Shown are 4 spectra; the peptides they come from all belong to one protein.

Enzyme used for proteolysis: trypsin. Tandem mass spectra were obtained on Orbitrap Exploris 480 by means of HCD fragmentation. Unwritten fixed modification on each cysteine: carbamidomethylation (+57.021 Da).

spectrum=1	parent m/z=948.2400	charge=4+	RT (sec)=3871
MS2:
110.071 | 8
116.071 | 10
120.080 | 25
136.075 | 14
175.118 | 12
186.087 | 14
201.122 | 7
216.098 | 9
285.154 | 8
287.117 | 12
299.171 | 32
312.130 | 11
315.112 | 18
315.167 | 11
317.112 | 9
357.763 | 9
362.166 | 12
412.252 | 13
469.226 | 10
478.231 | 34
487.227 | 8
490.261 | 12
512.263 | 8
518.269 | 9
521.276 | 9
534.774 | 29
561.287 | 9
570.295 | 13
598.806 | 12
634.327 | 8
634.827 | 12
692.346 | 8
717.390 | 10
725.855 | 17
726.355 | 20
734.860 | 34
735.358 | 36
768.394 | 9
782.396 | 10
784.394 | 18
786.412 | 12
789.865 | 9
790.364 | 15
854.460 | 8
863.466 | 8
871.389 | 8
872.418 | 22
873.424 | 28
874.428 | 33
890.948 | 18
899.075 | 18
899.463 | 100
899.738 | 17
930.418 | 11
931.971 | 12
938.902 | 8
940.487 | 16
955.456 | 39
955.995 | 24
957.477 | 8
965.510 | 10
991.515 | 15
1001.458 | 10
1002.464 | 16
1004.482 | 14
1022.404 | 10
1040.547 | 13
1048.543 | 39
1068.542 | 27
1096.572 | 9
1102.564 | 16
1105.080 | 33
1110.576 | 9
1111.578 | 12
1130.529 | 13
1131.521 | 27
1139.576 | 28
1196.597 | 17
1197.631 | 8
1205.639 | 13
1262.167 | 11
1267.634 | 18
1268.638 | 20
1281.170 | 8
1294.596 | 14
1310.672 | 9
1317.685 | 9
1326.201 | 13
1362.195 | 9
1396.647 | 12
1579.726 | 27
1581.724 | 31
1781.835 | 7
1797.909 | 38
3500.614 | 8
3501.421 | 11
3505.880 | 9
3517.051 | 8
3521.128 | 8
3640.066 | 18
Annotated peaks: y3 362.166, y4 490.261, y6 717.390, y8 965.510, y9 1102.564, y13++ 786.412, y15 1797.909, y15++ 899.463, y16++ 955.995, y17++ 991.515, y18++ 1048.543, y19++ 1105.080, y22++ 1262.167, y24++ 1326.201, y29+++ 1040.547, b2 216.098, b4 487.227, b7 784.394, b9 955.456, b9++ 478.231, b10 1068.542, b10++ 534.774, b11 1139.576, b11++ 570.295, b12 1196.597, b12++ 598.806, b13 1267.634, b13++ 634.327, b15++ 734.860, b19++ 940.487, y15-NH3++ 890.948, y19-NH3++ 1096.572, y24-NH3++ 1317.685, b9-H2O++ 469.226, b11-H2O++ 561.287, b15-H2O++ 725.855, b15-NH3++ 726.355, b16-H2O++ 782.396, b19-NH3++ 931.971, a11 1111.578, int. AN 186.087, int. SI 201.122, int. IGN 285.154, int. NLA 299.171, int. NSL 315.167, int. LLNA 412.252, imm. H 110.071, imm. F 120.080, b13++ iso1 634.827, b15++ iso1 735.358, b13 iso1 1268.638
Top candidate: TNDRPSIGNLAGANSLLNALPEEVIQHTFNLKSQQ [99%]

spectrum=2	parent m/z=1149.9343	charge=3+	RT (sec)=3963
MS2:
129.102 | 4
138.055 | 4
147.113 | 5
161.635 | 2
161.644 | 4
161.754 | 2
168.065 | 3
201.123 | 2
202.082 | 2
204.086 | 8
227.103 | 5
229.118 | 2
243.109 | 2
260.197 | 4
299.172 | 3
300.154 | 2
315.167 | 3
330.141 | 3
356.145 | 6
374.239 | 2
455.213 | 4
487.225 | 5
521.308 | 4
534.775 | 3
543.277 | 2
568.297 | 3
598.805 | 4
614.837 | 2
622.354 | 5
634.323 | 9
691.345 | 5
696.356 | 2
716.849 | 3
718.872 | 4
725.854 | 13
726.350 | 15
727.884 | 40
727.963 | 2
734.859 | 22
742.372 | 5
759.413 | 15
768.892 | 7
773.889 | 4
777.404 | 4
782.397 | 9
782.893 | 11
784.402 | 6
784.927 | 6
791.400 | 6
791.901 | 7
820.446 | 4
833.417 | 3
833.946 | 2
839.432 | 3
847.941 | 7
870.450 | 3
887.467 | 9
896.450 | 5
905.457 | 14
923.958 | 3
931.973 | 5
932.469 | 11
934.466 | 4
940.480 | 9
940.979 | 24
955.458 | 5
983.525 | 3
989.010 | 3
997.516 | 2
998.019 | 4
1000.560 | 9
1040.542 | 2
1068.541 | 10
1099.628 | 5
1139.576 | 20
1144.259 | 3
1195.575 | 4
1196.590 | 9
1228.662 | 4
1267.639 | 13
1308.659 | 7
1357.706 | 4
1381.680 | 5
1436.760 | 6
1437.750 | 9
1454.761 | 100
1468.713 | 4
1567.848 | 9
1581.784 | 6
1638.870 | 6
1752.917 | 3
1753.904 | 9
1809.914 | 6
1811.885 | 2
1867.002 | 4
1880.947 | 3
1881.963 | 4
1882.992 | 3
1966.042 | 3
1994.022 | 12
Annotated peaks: y1 147.113, y2 260.197, y3 374.239, y4 521.308, y5 622.354, y6 759.413, y7 887.467, y8 1000.560, y9 1099.628, y10 1228.662, y10++ 614.837, y11 1357.706, y12 1454.761, y12++ 727.884, y13 1567.848, y14 1638.870, y15 1753.904, y16 1867.002, b4 487.225, b7 784.402, b9 955.458, b10 1068.541, b10++ 534.775, b11 1139.576, b12 1196.590, b12++ 598.805, b13 1267.639, b13++ 634.323, b14 1381.680, b14++ 691.345, b15 1468.713, b15++ 734.859, b16 1581.784, b16++ 791.400, b17++ 847.941, b18 1809.914, b18++ 905.457, b19 1880.947, b19++ 940.979, b20 1994.022, b20++ 997.516, y1-H2O 129.102, y7-NH3 870.450, y8-NH3 983.525, y12-H2O 1436.760, y12-NH3 1437.750, y12-H2O++ 718.872, b15-H2O++ 725.854, b15-NH3++ 726.350, b16-H2O++ 782.397, b16-NH3++ 782.893, b17-NH3++ 839.432, b18-H2O++ 896.450, b19-H2O++ 931.973, b19-NH3++ 932.469, b20-NH3++ 989.010, a10 1040.542, a20 1966.042, prec-NH3+++ 1144.259, int. SI 201.123, int. NS 202.082, int. PE 227.103, int. LN[+0.9840] 229.118, int. GAN 243.109, int. NLA 299.172, int. LN[+0.9840]A 300.154, int. NSL 315.167, int. GANS 330.141, int. PEE 356.145, int. PEEV 455.213, int. PEEVI 568.297, int. PEEVIQ 696.356, b16++ iso1 791.901, b20++ iso1 998.019, b19 iso1 1881.963
Top candidate: TNDRPSIGNLAGANSLLN[+0.9840]ALPEEVIQHTFNLK [99%]

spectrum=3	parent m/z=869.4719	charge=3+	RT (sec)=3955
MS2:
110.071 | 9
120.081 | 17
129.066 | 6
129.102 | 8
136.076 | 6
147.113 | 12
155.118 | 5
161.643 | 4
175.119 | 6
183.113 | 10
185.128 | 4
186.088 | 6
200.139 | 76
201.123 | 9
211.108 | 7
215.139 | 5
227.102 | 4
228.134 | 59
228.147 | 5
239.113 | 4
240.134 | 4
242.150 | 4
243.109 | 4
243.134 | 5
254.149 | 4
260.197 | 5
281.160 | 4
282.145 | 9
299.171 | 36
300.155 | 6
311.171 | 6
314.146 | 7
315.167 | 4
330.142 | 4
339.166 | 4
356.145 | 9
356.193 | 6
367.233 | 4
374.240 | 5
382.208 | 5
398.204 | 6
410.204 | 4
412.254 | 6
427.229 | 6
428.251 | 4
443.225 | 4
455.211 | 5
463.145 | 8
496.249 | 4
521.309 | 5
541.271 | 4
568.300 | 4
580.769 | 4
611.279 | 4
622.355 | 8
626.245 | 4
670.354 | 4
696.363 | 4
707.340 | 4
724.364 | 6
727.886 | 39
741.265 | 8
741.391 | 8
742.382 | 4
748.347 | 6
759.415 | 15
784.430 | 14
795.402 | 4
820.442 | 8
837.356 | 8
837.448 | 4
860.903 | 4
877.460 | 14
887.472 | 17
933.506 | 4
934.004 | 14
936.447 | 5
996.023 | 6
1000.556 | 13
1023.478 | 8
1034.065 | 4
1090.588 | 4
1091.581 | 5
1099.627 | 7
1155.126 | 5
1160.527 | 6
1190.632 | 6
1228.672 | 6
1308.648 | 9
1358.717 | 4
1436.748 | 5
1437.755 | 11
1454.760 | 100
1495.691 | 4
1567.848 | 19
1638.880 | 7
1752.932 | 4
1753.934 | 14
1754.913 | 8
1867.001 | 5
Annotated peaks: y1 147.113, y2 260.197, y3 374.240, y4 521.309, y5 622.355, y6 759.415, y7 887.472, y8 1000.556, y9 1099.627, y10 1228.672, y12 1454.760, y12++ 727.886, y13 1567.848, y13++ 784.430, y14 1638.880, y15 1752.932, y16++ 933.506, y19++ 1090.588, b2 228.134, b3 299.171, b4 356.193, b5 427.229, b6 541.271, b8 741.391, y1-H2O 129.102, y6-NH3 742.382, y11-H2O++ 670.354, y12-H2O 1436.748, b2-NH3 211.108, b3-H2O 281.160, b3-NH3 282.145, b4-NH3 339.166, b5-NH3 410.204, b7-NH3 611.279, b8-NH3 724.364, b9-NH3 837.448, a2 200.139, int. AG 129.066, int. SL-H2O 183.113, int. LA 185.128, int. AN 186.088, int. SL 201.123, int. PE 227.102, int. HT 239.113, int. IQ 242.150, int. GAN 243.109, int. AGAN 314.146, int. NSL 315.167, int. GANS 330.142, int. PEE 356.145, int. LLNA 412.254, int. NSLL 428.251, int. PEEV 455.211, int. PEEVI 568.300, imm. H 110.071, imm. F 120.081
Top candidate: NLAGANSLLNALPEEVIQHTFNLK [99%]

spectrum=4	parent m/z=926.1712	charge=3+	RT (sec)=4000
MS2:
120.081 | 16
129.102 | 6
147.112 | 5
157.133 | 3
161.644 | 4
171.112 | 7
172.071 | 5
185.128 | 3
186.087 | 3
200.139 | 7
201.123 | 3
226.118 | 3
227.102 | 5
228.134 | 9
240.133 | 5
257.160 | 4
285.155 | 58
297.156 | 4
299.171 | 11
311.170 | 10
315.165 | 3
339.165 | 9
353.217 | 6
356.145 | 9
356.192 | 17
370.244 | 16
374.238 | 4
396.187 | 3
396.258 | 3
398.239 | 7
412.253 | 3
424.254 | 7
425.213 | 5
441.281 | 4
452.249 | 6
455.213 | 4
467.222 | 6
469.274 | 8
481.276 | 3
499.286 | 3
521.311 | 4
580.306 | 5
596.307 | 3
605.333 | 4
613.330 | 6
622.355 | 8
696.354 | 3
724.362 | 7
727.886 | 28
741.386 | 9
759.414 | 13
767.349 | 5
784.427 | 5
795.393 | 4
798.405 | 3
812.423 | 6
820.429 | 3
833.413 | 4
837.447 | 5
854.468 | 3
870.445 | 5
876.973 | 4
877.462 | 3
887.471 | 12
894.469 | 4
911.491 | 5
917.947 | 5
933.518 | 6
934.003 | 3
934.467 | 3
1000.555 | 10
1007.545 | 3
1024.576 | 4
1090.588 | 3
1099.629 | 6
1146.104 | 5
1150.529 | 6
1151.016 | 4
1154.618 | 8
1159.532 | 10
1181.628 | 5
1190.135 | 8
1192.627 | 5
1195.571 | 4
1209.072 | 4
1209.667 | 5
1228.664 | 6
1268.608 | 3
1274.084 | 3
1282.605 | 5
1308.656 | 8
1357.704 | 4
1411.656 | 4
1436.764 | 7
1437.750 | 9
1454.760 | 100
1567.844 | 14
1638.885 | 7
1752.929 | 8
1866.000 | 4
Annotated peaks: y1 147.112, y3 374.238, y4 521.311, y5 622.355, y6 759.414, y7 887.471, y8 1000.555, y9 1099.629, y10 1228.664, y11 1357.704, y12 1454.760, y12++ 727.886, y13 1567.844, y13++ 784.427, y14 1638.885, y15 1752.929, y15++ 876.973, y16 1866.000, y16++ 933.518, y19++ 1090.588, y21++ 1154.618, y22++ 1190.135, b2 171.112, b3 285.155, b4 398.239, b5 469.274, b9 798.405, b10 911.491, b11 1024.576, b13 1209.667, y1-H2O 129.102, y5-NH3 605.333, y7-NH3 870.445, y12-H2O 1436.764, y12-NH3 1437.750, y21-NH3++ 1146.104, y22-NH3++ 1181.628, b5-NH3 452.249, b7-NH3 580.306, b10-NH3 894.469, b11-NH3 1007.545, b13-NH3 1192.627, a3 257.160, a4 370.244, a5 441.281, int. LA-CO 157.133, int. GN 172.071, int. LA 185.128, int. AN 186.087, int. NL-CO 200.139, int. SL 201.123, int. PE 227.102, int. NL 228.134, int. NSL-H2O 297.156, int. NLA 299.171, int. NSL 315.165, int. PEE 356.145, int. GNLA 356.192, int. LLNA 412.253, int. PEEV 455.213, int. PEEVIQ 696.354, imm. F 120.081
Top candidate: IGNLAGANSLLNALPEEVIQHTFNLK [99%]

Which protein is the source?
Glycinin G2 (GY2, P04405, Glycine max).

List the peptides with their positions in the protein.
TNDRPSIGNLAGANSLLNALPEEVIQHTFNLK (426-457), TNDRPSIGNLAGANSLLNALPEEVIQHTFNLKSQQ (426-460), IGNLAGANSLLNALPEEVIQHTFNLK (432-457), NLAGANSLLNALPEEVIQHTFNLK (434-457).

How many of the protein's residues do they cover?
That is 35 of 485 residues, so 7%.